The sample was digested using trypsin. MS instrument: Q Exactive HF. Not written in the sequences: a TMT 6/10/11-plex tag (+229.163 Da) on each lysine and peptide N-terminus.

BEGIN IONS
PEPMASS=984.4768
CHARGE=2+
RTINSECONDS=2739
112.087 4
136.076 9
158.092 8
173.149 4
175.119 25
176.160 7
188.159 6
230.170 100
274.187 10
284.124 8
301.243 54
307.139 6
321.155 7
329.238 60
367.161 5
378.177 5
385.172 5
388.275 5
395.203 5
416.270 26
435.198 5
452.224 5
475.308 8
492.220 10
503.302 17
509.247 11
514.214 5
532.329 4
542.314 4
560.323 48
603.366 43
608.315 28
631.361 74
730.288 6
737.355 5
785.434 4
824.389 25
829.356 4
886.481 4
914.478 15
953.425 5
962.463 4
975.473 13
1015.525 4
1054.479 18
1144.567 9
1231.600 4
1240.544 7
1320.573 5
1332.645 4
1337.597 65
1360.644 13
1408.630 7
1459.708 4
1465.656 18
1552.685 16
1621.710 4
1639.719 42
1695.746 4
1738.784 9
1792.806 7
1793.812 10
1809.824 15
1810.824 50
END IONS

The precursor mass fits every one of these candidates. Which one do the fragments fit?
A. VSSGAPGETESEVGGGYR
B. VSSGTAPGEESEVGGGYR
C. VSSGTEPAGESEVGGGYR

Pick A, VSSGAPGETESEVGGGYR. b and y ions that find a matching peak: 27 for A, 23 for B and 22 for C.

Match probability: 99%
Peak annotations:
mz,ion
175.119,y1
395.203,y3
452.224,y4
509.247,y5
608.315,y6
737.355,y7
824.389,y8
953.425,y9
1054.479,y10
1240.544,y12
1337.597,y13
1408.630,y14
1465.656,y15
1552.685,y16
1639.719,y17
329.238,b1
416.270,b2
503.302,b3
560.323,b4
631.361,b5
785.434,b7
914.478,b8
1015.525,b9
1144.567,b10
1231.600,b11
1360.644,b12
1459.708,b13
158.092,y1-NH3
321.155,y2-NH3
378.177,y3-NH3
435.198,y4-NH3
492.220,y5-NH3
1320.573,y13-NH3
1621.710,y17-H2O
542.314,b4-H2O
301.243,a1
388.275,a2
475.308,a3
532.329,a4
603.366,a5
886.481,a8
1332.645,a12
975.473,precursor-H2O²⁺
284.124,internal PGE
385.172,internal PGET
514.214,internal PGETE
112.087,R-NH3 immonium
136.076,Y immonium
230.170,whole tag